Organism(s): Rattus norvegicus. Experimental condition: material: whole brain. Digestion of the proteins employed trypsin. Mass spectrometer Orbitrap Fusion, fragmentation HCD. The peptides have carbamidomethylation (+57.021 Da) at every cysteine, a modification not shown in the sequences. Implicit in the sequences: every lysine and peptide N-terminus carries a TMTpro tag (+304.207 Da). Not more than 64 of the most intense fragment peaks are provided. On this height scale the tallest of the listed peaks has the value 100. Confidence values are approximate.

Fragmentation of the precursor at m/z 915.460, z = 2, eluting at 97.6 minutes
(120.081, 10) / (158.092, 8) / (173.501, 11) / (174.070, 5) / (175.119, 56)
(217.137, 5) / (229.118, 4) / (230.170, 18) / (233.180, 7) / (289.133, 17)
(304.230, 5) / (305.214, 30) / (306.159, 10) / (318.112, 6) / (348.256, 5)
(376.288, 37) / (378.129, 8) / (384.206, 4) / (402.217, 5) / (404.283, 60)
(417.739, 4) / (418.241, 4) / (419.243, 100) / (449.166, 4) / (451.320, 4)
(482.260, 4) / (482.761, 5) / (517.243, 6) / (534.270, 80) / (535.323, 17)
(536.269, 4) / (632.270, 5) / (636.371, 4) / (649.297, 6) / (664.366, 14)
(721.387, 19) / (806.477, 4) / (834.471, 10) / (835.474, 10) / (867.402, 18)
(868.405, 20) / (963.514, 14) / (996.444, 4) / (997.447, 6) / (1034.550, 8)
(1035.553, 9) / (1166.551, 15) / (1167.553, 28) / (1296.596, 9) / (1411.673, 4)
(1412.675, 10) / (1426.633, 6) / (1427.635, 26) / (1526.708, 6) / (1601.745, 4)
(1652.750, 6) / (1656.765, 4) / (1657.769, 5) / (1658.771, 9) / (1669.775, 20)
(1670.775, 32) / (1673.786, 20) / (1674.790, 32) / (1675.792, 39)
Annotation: {"y1 +R": 175.119, "y2 +M": 306.159, "y3 +L": 419.243, "y4 +D": 534.270, "y5 +D": 649.297, "y7 +AF": 867.402, "y8 +E": 996.444, "y10 +GL": 1166.551, "y12 +ME": 1426.633, "b1 +V": 404.283, "b2 +M": 535.323, "b3 +E": 664.366, "b4 +G": 721.387, "b5 +L": 834.471, "b6 +E": 963.514, "b7 +A": 1034.550, "b10 +FDD": 1411.673, "y1-NH3": 158.092, "y2-NH3": 289.133, "y3-NH3": 402.217, "y4-NH3": 517.243, "y5-NH3": 632.270, "a1": 376.288, "a3": 636.371, "a5": 806.477, "internal DL": 229.118, "internal MEG": 318.112, "internal FDD": 378.129, "internal AFDD": 449.166, "immonium F": 120.081, "intact tag": 305.214, "b5 iso1": 835.474, "b7 iso1": 1035.553}
Shortlist: {"VMEGLEAFDDLMR": "99%"}
Molecular formula: C73[13C]7H129N17[15N]2O25S2; Bonds covered: 12 of 12; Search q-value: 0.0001